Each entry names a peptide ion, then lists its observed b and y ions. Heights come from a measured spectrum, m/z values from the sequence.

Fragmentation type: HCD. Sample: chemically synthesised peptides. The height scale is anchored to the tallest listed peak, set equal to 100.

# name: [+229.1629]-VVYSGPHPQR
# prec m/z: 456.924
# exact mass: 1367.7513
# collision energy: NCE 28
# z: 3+
175.1190 Th, 15 (y1)
200.6188 Th, 3 (y3(2+))
269.1483 Th, 7 (y4(2+))
303.1775 Th, 2 (y2)
317.6746 Th, 19 (y5(2+))
329.2386 Th, 8 (b1)
346.1854 Th, 13 (y6(2+))
389.7014 Th, 8 (y7(2+))
400.2303 Th, 100 (y3)
428.3070 Th, 24 (b2)
485.2714 Th, 29 (b7(2+))
520.7672 Th, 6 (y9(2+))
537.2892 Th, 16 (y4)
591.3704 Th, 13 (b3)
597.8271 Th, 6 (b9(2+))
634.3420 Th, 11 (y5)
678.4024 Th, 10 (b4)
691.3634 Th, 6 (y6)
735.4238 Th, 49 (b5)
778.3954 Th, 7 (y7)
941.4588 Th, 3 (y8)
1040.5272 Th, 1 (y9)
END

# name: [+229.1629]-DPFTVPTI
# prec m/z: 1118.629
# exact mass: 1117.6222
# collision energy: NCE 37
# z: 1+
233.1496 Th, 3 (y2)
330.2024 Th, 8 (y3)
345.1971 Th, 100 (b1)
442.2499 Th, 12 (b2)
589.3184 Th, 36 (b3)
690.3660 Th, 56 (b4)
789.4344 Th, 10 (b5)
END

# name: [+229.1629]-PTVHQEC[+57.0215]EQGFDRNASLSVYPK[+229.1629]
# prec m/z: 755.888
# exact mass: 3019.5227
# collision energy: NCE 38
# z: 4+
237.1679 Th, 20 (y2(2+))
318.6996 Th, 5 (y3(2+))
332.7026 Th, 9 (b4(2+))
376.2757 Th, 31 (y1)
396.7319 Th, 18 (b5(2+))
428.2707 Th, 9 (b2)
461.2532 Th, 14 (b6(2+))
473.3285 Th, 100 (y2)
527.3391 Th, 24 (b3)
541.2686 Th, 5 (b7(2+))
605.2878 Th, 2 (b13(3+))
605.7899 Th, 5 (b8(2+))
636.3918 Th, 22 (y3)
643.3021 Th, 2 (b14(3+))
664.3979 Th, 19 (b4)
666.9811 Th, 6 (b15(3+))
669.8191 Th, 5 (b9(2+))
682.3984 Th, 4 (y10(2+))
695.9918 Th, 5 (b16(3+))
698.3298 Th, 2 (b10(2+))
735.4603 Th, 3 (y4)
739.9119 Th, 2 (y11(2+))
762.6972 Th, 3 (b18(3+))
792.4565 Th, 3 (b5)
813.4460 Th, 1 (y12(2+))
822.4922 Th, 4 (y5)
829.3775 Th, 2 (b12(2+))
841.9568 Th, 4 (y13(2+))
905.9861 Th, 2 (y14(2+))
921.4991 Th, 2 (b6)
970.5074 Th, 2 (y15(2+))
999.9681 Th, 1 (b15(2+))
1043.4841 Th, 4 (b16(2+))
1050.5227 Th, 3 (y16(2+))
1100.0261 Th, 2 (b17(2+))
1115.0441 Th, 2 (y17(2+))
1143.5421 Th, 4 (b18(2+))
1210.5724 Th, 1 (b8)
END

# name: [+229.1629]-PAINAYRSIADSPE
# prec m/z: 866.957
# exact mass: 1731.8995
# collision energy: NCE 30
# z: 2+
148.0604 Th, 1 (y1)
245.1132 Th, 15 (y2)
332.1452 Th, 2 (y3)
398.2601 Th, 5 (b2)
508.2979 Th, 2 (b7(2+))
511.3441 Th, 5 (b3)
551.8140 Th, 1 (b8(2+))
608.3560 Th, 3 (b9(2+))
625.3871 Th, 3 (b4)
643.8746 Th, 4 (b10(2+))
696.4242 Th, 2 (b5)
701.3880 Th, 100 (b11(2+))
793.4304 Th, 4 (b13(2+))
859.4875 Th, 2 (b6)
1037.4899 Th, 1 (y9)
1222.5698 Th, 3 (y11)
1335.6539 Th, 1 (y12)
1401.7688 Th, 1 (b11)
1488.8008 Th, 2 (b12)
END

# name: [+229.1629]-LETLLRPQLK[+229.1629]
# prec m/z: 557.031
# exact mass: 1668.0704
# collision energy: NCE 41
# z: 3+
343.2543 Th, 23 (b1)
357.7392 Th, 19 (y4(2+))
376.2757 Th, 49 (y1)
435.7898 Th, 5 (y5(2+))
472.2969 Th, 33 (b2)
478.3105 Th, 19 (b6(2+))
489.3598 Th, 44 (y2)
492.3318 Th, 2 (y6(2+))
548.8738 Th, 5 (y7(2+))
573.3445 Th, 56 (b3)
590.8662 Th, 5 (b8(2+))
599.3976 Th, 33 (y8(2+))
617.4184 Th, 16 (y3)
647.4082 Th, 2 (b9(2+))
663.9189 Th, 28 (y9(2+))
686.4286 Th, 70 (b4)
714.4711 Th, 100 (y4)
799.5127 Th, 28 (b5)
870.5723 Th, 2 (y5)
955.6138 Th, 2 (b6)
1197.7881 Th, 2 (y8)
END

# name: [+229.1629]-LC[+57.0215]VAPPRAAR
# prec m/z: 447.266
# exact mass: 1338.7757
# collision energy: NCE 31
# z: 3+
175.1190 Th, 48 (y1)
246.1561 Th, 3 (y2)
285.6772 Th, 6 (y5(2+))
317.1932 Th, 13 (y3)
334.2036 Th, 44 (y6(2+))
343.2543 Th, 21 (b1)
369.7221 Th, 12 (y7(2+))
419.2563 Th, 9 (y8(2+))
473.2943 Th, 1 (y4)
499.2716 Th, 60 (y9(2+))
503.2849 Th, 100 (b2)
512.3022 Th, 14 (b7(2+))
547.8207 Th, 9 (b8(2+))
570.3470 Th, 17 (y5)
583.3393 Th, 29 (b9(2+))
602.3533 Th, 99 (b3)
667.3998 Th, 27 (y6)
673.3904 Th, 86 (b4)
738.4370 Th, 10 (y7)
837.5054 Th, 4 (y8)
997.5360 Th, 3 (y9)
END

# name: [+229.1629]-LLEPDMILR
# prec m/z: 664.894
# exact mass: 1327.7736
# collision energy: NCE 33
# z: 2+
175.1190 Th, 59 (y1)
288.2030 Th, 4 (y2)
343.2543 Th, 47 (b1)
401.2871 Th, 2 (y3)
456.3383 Th, 24 (b2)
532.3276 Th, 100 (y4)
585.3809 Th, 60 (b3)
647.3545 Th, 2 (y5)
744.4073 Th, 52 (y6)
797.4606 Th, 78 (b5)
873.4499 Th, 13 (y7)
928.5011 Th, 27 (b6)
986.5339 Th, 28 (y8)
1041.5852 Th, 19 (b7)
1154.6692 Th, 13 (b8)
END

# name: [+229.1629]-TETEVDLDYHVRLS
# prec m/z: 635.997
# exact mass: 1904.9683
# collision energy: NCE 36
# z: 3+
106.0499 Th, 1 (y1)
110.0706 Th, 30 (immonium H)
219.1339 Th, 2 (y2)
306.1848 Th, 35 (y5(2+))
331.2179 Th, 7 (b1)
375.2350 Th, 20 (y3)
387.7165 Th, 23 (y6(2+))
445.2299 Th, 11 (y7(2+))
460.2605 Th, 19 (b2)
474.3035 Th, 50 (y4)
501.7720 Th, 12 (y8(2+))
559.2855 Th, 4 (y9(2+))
561.3082 Th, 30 (b3)
611.3624 Th, 46 (y5)
690.3508 Th, 100 (b4)
716.8433 Th, 2 (b10(2+))
774.4257 Th, 43 (y6)
789.4192 Th, 21 (b5)
889.4526 Th, 35 (y7)
904.4461 Th, 67 (b6)
1002.5367 Th, 11 (y8)
1017.5302 Th, 10 (b7)
1117.5636 Th, 18 (y9)
1132.5571 Th, 22 (b8)
1216.6321 Th, 3 (y10)
END

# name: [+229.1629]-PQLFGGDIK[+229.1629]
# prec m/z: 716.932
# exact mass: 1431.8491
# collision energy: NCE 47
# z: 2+
327.2230 Th, 5 (b1)
376.2757 Th, 68 (y1)
455.2816 Th, 100 (b2)
489.3598 Th, 54 (y2)
568.3656 Th, 27 (b3)
604.3867 Th, 4 (y3)
661.4082 Th, 5 (y4)
715.4340 Th, 9 (b4)
718.4297 Th, 12 (y5)
772.4555 Th, 4 (b5)
829.4769 Th, 3 (b6)
865.4981 Th, 8 (y6)
944.5039 Th, 14 (b7)
978.5822 Th, 3 (y7)
END